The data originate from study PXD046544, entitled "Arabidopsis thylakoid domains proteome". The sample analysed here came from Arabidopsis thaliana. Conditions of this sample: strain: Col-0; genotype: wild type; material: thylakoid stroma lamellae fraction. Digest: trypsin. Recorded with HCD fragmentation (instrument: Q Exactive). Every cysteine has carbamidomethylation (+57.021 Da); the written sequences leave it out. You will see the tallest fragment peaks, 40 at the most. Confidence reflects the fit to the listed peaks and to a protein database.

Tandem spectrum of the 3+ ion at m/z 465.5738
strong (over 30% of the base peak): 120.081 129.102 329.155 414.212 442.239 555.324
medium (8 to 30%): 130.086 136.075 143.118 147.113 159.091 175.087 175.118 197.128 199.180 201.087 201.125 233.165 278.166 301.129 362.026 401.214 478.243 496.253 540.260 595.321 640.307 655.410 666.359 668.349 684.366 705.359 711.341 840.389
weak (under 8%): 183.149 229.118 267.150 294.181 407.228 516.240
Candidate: YHLPEAELLN(-nh3)GR - medium
Neutral mass: 1393.700 Da
Identified fragments: 442.239 [y(4)+] | 555.324 [y(5)+] | 414.212 [b(3)+] | 329.155 [y(3)+] | 301.129 [b(2)+] | 136.075 [imm Y] | 666.359 [y(6)-H2O+] | 840.389 [b(7)+] | 711.341 [b(6)+] | 175.118 [y(1)+] | 684.366 [y(6)+] | 640.307 [b(5)+] | 278.166 [y(5)++] | 201.087 [int EA]